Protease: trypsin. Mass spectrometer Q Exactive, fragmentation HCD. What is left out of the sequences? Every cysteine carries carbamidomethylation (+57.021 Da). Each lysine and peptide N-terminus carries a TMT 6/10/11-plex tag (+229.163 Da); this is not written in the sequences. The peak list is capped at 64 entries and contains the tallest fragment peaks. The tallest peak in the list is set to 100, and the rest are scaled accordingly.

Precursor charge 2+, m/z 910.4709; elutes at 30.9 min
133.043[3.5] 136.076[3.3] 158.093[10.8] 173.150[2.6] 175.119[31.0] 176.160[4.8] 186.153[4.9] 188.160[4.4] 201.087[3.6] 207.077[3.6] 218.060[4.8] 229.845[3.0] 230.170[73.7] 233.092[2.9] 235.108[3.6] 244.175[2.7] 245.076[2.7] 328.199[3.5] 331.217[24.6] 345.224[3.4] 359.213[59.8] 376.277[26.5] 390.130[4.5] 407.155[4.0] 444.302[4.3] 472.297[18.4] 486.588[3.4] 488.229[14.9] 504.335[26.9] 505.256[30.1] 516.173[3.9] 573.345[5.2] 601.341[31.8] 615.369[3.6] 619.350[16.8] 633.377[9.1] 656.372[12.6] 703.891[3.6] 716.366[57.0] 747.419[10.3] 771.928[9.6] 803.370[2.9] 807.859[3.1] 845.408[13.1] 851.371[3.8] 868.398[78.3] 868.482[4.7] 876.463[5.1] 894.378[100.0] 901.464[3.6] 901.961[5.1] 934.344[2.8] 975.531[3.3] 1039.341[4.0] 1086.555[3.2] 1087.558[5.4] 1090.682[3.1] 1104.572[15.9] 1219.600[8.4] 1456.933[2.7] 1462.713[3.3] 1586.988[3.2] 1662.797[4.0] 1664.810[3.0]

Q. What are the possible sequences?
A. ELEN[Deamidated]EVENEQK
Reliability: 99%
Competing matches: none close

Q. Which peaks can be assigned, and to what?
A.
* 376.277 = y1
* 504.335 = y2
* 633.377 = y3
* 747.419 = y4
* 876.463 = y5
* 975.531 = y6
* 1104.572 = y7
* 1219.600 = y8
* 359.213 = b1
* 472.297 = b2
* 601.341 = b3
* 716.366 = b4
* 845.408 = b5
* 615.369 = y3-H2O
* 1086.555 = y7-H2O
* 331.217 = a1
* 444.302 = a2
* 573.345 = a3
* 901.464 = precursor-H2O++
* 901.961 = precursor-NH3++
* 245.076 = int(EN[Deamidated])
* 230.170 = intact tag

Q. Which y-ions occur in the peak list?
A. y1, y2, y3, y4, y5, y6, y7 and y8.

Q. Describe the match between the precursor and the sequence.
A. Theoretical m/z 910.4699; mass error +1.1 ppm.

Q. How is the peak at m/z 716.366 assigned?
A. The signal at m/z 716.366 is annotated b4: the first 4 residues (ELEN), charge 1+.

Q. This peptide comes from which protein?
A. Myosin-4 (Myh4, Q5SX39), residues 1825 to 1835 (shared; other genes: 1).